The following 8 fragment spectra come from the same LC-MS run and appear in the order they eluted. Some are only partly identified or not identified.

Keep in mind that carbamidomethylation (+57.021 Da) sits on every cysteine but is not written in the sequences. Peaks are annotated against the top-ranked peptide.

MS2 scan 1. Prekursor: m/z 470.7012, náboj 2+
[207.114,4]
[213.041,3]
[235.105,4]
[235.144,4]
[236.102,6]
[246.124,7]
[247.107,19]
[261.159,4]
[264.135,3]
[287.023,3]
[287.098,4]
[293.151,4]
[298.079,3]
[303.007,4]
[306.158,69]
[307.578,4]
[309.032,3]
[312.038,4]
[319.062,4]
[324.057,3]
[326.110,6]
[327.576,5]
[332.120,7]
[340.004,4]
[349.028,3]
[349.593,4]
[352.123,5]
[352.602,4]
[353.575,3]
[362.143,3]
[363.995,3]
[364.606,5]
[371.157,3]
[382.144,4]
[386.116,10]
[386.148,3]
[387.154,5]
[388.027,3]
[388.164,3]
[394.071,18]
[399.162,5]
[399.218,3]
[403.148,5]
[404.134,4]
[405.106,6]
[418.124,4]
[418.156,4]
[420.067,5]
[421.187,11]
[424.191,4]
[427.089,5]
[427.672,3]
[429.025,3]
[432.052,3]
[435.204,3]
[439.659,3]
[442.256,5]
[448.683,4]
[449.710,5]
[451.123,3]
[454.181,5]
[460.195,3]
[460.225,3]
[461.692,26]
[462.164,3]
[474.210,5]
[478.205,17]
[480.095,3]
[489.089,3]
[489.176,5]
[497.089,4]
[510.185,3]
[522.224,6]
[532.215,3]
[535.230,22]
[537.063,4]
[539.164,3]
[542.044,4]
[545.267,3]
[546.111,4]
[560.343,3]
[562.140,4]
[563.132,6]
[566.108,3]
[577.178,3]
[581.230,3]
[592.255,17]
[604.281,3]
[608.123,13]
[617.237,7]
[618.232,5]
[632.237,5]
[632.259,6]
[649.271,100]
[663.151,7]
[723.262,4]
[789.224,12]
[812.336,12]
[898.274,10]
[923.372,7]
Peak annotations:
m/z 306.16: y2 +MR
m/z 421.19: y3 +D
m/z 478.21: y4 +G
m/z 535.23: y5 +G
m/z 592.26: y6 +G
m/z 649.27: y7 +G
m/z 812.34: y8 +Y
m/z 460.20: y4-H2O
m/z 632.24: y7-NH3
m/z 332.12: b3-NH3
m/z 388.16: b4-H2O
m/z 617.24: b7-H2O
m/z 264.14: a2
m/z 461.69: precursor-H2O++
m/z 287.10: int. GGGD
Likeliest peptide: QYGGGGDMR
Conf.: 99%
Monoisotopic mass: 939.3869 Da

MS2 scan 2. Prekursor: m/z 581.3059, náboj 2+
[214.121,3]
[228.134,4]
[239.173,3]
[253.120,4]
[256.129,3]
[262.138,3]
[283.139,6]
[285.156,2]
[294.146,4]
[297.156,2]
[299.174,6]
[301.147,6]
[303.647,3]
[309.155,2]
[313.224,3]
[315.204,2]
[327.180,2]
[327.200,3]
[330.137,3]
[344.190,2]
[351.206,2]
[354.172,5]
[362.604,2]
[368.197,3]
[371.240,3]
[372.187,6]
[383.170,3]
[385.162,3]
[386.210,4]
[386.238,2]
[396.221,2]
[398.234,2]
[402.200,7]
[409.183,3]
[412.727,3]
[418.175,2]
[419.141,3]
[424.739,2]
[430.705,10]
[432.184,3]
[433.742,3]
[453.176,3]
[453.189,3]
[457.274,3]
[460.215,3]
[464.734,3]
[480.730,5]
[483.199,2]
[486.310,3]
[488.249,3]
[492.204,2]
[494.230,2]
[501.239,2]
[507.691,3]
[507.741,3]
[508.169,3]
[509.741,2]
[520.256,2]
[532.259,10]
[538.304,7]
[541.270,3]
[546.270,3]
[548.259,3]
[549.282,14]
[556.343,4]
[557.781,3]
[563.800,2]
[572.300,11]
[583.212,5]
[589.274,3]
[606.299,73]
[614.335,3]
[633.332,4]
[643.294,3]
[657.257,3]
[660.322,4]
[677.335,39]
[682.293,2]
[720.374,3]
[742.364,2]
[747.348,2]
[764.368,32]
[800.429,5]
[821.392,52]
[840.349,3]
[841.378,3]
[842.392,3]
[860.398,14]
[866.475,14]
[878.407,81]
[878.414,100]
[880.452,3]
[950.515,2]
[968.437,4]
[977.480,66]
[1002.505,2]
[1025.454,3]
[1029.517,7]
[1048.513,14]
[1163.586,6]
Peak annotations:
m/z 549.28: y4
m/z 606.30: y5 +G
m/z 677.34: y6 +A
m/z 764.37: y7 +S
m/z 821.39: y8 +G
m/z 878.41: y9 +G
m/z 977.48: y10 +V
m/z 1048.51: y11 +A
m/z 398.23: b5
m/z 532.26: y4-NH3
m/z 589.27: y5-NH3
m/z 660.32: y6-NH3
m/z 747.35: y7-NH3
m/z 402.20: y8-H2O++
m/z 860.40: y9-H2O
m/z 430.71: y9-H2O++
m/z 480.73: y10-NH3++
m/z 538.30: b7-H2O
m/z 572.30: precursor-H2O++
m/z 228.13: int. AVG
m/z 285.16: int. AVGG
Likeliest peptide: LAVGGSAGPNYR
Conf.: 99%
Monoisotopic mass: 1160.5938 Da

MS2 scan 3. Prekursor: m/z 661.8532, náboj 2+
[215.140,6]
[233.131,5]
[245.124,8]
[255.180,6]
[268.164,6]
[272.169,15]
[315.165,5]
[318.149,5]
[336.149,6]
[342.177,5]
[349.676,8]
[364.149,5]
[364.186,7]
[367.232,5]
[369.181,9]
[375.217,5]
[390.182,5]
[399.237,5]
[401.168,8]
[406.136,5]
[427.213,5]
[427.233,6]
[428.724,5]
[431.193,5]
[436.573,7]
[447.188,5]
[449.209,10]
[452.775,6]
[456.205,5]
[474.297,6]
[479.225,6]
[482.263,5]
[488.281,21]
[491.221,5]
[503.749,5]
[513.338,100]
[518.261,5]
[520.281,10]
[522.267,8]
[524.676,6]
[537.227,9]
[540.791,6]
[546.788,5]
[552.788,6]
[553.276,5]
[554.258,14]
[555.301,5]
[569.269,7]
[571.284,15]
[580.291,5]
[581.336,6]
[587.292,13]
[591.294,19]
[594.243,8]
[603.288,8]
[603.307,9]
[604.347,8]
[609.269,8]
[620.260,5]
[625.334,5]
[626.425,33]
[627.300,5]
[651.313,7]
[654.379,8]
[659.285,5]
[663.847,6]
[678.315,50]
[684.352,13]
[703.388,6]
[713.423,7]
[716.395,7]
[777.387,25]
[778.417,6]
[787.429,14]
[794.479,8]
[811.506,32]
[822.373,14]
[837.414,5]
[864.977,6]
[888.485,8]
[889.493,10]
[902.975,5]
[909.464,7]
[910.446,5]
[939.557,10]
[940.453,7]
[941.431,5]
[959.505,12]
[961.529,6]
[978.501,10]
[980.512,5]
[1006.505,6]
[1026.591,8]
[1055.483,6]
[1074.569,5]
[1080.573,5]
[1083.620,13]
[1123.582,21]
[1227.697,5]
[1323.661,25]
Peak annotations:
m/z 488.28: y5
m/z 603.31: y6 +D
m/z 716.40: y7 +L
m/z 787.43: y8 +A
m/z 888.49: y9 +T
m/z 959.51: y10 +A
m/z 364.19: b3 +SIY
m/z 315.17: y3-NH3
m/z 552.79: y11-H2O++
m/z 553.28: y11-NH3++
m/z 518.26: b5-H2O
Likeliest peptide: SIYATALDVGQGK
Conf.: 90%
Monoisotopic mass: 1321.6878 Da

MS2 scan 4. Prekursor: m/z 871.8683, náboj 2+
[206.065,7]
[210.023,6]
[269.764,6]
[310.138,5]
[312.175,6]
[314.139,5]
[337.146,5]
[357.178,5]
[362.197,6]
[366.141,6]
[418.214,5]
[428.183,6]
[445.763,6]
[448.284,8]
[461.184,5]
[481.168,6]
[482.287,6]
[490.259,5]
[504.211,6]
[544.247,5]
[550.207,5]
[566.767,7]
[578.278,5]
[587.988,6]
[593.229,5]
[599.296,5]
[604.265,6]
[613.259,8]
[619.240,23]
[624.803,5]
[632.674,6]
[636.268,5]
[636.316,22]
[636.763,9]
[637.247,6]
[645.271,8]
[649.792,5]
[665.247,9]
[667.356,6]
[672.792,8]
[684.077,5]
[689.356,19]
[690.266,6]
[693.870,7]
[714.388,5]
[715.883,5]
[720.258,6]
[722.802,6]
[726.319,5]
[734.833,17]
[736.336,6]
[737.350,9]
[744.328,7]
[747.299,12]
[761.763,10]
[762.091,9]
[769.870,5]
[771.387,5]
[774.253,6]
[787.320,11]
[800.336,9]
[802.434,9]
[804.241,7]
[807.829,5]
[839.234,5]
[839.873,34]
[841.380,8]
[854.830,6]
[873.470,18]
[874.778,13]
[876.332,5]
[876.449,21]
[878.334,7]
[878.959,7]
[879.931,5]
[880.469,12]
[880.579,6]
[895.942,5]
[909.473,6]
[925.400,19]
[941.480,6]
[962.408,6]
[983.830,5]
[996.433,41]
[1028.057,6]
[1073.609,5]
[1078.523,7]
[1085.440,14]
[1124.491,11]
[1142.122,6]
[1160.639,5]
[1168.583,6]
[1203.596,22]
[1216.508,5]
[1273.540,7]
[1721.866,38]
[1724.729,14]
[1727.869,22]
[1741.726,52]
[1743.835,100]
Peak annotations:
m/z 418.21: y3 +GWR
m/z 636.32: y5 +FA
m/z 925.40: y7 +CE
m/z 996.43: y8 +A
m/z 1124.49: y10 +GA
m/z 636.27: y11++ +M[Oxidation]
m/z 619.24: b6
m/z 747.30: b8 +GA
m/z 604.27: y11-CH4SO++
m/z 800.34: b9-H2O
Likeliest peptide: AVDDAM[Oxidation]GAACEFAGWR
Conf.: 90%
Monoisotopic mass: 1741.7188 Da

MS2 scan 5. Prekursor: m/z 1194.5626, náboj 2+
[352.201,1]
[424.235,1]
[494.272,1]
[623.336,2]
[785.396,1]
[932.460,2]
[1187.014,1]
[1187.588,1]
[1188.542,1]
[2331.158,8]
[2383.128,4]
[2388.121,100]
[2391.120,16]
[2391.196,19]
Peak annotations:
m/z 352.20: b3 +LTH
m/z 494.27: b5 +AA
m/z 785.40: b8 +GAY
m/z 932.46: b9 +F
m/z 2388.12: precursor
Likeliest peptide: LTHAAGAYFYCDGANFNAIVGR
Conf.: 60%
Other possibilities: anything else - 40%

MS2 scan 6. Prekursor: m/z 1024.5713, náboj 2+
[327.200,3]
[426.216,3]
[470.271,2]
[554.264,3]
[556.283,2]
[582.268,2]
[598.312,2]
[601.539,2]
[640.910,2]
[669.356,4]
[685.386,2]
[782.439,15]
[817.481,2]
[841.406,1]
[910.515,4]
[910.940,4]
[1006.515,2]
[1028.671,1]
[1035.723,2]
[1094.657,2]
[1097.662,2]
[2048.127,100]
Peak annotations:
m/z 685.39: y5
m/z 782.44: y6 +P
m/z 910.52: y7 +K
m/z 1094.66: y9 +AI
m/z 817.48: y14++
m/z 841.41: b9
m/z 2048.13: precursor
Likeliest peptide: GGQGDALIELAIKPHPIYR
Conf.: 90%
Monoisotopic mass: 2047.1215 Da

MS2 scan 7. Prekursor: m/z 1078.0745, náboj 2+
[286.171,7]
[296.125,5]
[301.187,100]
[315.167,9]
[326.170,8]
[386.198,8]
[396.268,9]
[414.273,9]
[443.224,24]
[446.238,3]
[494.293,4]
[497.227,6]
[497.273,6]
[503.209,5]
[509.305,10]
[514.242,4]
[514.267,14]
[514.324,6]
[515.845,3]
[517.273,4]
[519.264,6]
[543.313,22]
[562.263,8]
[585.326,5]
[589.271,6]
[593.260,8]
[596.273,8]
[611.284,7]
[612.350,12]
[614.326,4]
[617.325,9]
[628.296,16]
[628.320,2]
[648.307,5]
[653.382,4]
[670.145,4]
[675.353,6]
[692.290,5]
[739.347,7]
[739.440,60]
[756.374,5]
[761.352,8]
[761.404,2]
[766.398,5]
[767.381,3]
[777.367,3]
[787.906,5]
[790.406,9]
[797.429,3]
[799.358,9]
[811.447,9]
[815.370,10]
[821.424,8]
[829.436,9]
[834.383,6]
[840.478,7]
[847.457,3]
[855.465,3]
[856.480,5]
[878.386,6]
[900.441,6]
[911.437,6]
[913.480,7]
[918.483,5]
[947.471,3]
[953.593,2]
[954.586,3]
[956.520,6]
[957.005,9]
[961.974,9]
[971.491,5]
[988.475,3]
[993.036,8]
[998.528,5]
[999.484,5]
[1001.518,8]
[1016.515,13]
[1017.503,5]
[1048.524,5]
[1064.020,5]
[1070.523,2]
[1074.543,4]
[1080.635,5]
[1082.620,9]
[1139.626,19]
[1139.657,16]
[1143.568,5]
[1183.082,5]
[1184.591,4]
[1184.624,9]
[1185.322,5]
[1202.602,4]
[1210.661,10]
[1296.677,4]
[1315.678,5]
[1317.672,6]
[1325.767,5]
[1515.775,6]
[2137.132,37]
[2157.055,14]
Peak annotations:
m/z 301.19: y3 +PGK
m/z 414.27: y4 +I
m/z 543.31: y5 +E
m/z 739.44: y7 +PV
m/z 840.48: y8 +T
m/z 1082.62: y10 +EI
m/z 1139.63: y11 +G
m/z 1210.66: y12 +A
m/z 956.52: y19++
m/z 315.17: b4
m/z 443.22: b5 +Q
m/z 514.27: b6 +A
m/z 628.30: b7 +N
m/z 1016.52: b11
m/z 1202.60: b13 +GE
m/z 1315.68: b14 +I
m/z 653.38: y13-H2O++
m/z 497.23: b6-NH3
m/z 611.28: b7-NH3
m/z 815.37: b9-NH3
m/z 999.48: b11-NH3
m/z 1184.59: b13-H2O
m/z 326.17: int. PVE
Likeliest peptide: TAAAQANGFLAGEITPVEIPGK
Conf.: 99%
Monoisotopic mass: 2154.1321 Da

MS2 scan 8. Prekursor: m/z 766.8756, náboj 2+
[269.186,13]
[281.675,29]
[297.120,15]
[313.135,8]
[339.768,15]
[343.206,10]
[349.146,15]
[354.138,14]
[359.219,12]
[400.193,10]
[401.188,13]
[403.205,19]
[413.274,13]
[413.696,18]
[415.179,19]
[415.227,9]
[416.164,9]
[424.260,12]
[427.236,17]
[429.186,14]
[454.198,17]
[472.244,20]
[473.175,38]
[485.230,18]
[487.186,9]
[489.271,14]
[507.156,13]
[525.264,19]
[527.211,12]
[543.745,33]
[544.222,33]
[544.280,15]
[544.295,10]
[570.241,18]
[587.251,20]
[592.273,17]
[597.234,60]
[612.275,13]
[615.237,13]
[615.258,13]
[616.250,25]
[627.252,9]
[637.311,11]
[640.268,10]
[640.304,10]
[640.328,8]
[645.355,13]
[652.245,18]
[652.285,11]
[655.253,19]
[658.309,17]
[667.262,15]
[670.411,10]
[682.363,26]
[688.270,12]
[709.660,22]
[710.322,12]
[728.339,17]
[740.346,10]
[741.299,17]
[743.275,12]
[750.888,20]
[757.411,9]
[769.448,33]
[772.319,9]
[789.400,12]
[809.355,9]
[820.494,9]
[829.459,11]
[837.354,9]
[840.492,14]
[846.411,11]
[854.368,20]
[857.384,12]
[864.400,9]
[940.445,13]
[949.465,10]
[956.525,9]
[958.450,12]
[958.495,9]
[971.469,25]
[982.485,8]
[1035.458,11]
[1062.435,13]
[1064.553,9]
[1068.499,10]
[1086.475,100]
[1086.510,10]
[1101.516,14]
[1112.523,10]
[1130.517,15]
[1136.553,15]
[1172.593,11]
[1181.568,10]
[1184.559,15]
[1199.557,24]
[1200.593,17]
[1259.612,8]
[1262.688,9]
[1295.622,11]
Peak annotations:
m/z 429.19: b4
m/z 544.22: b5 +D
m/z 615.26: b6 +A
m/z 971.47: b10
m/z 1086.48: b11 +D
m/z 1199.56: b12 +L
m/z 544.28: y5-H2O
m/z 597.23: b6-H2O
m/z 655.25: b7-NH3
m/z 741.30: b8-H2O
m/z 854.37: b9-H2O
m/z 1181.57: b12-H2O
m/z 1295.62: b13-NH3
Likeliest peptide: AGNWDAGSLVDLLMA
Conf.: 90%
Monoisotopic mass: 1531.7341 Da

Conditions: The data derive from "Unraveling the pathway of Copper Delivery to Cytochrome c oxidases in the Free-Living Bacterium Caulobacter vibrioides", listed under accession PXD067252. Species sampled: Caulobacter vibrioides NA1000. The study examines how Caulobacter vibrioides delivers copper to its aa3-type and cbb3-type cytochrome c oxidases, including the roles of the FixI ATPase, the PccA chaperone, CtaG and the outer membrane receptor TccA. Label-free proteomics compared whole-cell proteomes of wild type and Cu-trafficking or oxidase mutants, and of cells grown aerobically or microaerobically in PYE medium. For digestion, trypsin was used. For these measurements the instrument was timsTOF Pro.